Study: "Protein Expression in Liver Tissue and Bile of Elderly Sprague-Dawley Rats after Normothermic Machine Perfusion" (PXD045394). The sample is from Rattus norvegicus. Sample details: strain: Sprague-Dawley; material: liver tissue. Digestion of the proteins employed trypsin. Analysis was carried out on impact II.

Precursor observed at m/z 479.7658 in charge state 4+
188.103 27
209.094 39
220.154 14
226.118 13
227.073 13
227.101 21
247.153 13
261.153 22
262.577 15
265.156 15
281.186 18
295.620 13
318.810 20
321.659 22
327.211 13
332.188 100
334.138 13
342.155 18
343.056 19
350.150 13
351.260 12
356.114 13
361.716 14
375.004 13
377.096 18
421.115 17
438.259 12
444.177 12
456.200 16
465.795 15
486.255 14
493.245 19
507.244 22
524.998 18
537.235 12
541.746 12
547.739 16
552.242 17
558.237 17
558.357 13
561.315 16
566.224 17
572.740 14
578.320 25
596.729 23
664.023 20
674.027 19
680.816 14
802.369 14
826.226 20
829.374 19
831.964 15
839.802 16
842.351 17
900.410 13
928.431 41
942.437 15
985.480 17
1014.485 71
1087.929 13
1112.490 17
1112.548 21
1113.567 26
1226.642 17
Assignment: LAEDELRDAVLLVFANK (confidence 0.85) / other (confidence 0.15)
Modifications: none
Elemental formula: C86H142N22O27
Mass error: -3.8 ppm
Bonds covered: 7 of 16
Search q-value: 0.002
Measured neutral mass: 1915.034 Da
Termini: one end was not made by the enzyme
Residues whose order the peaks leave open: L1-E5, L6-D8, V13-F14, N16-K17
Identified fragments:
261.153	y2
332.188	y3
507.244	b9^2
558.237	b5
578.320	y5
942.437	b8
1112.548	b10